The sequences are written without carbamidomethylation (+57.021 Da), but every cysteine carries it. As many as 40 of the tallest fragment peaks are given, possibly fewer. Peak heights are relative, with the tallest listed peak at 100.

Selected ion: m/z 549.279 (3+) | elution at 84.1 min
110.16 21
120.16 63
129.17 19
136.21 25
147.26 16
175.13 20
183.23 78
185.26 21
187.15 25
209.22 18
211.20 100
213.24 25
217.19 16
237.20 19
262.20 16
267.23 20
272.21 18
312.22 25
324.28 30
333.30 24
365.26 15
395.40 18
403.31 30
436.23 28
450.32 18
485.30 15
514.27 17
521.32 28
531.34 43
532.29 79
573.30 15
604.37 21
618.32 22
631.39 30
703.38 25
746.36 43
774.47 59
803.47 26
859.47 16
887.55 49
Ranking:
* FNPDVLTLDVEMPR | 0.99
Modified residues: none | Chemical formula: C73H116N18O23S | Theoretical neutral mass: 1644.8181 Da | Matched intensity: 29% | Bonds covered: 9 of 13 | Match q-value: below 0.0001
Ions assigned:
532.29	y4
120.16	immonium F
746.36	y6
403.31	y3
631.39	y5
175.13	y1
272.21	y2
514.27	y4-H2O
262.20	b2
859.47	y7
573.30	b5

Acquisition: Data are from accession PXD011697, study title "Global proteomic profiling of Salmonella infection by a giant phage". The sample: organism: Salmonella enterica serovar Typhimurium; material: cells; medium: M9CA medium with glucose. Peptides were generated by digestion with trypsin. The instrument was Orbitrap Fusion Lumos. Fragment m/z values are accurate only to about 0.5.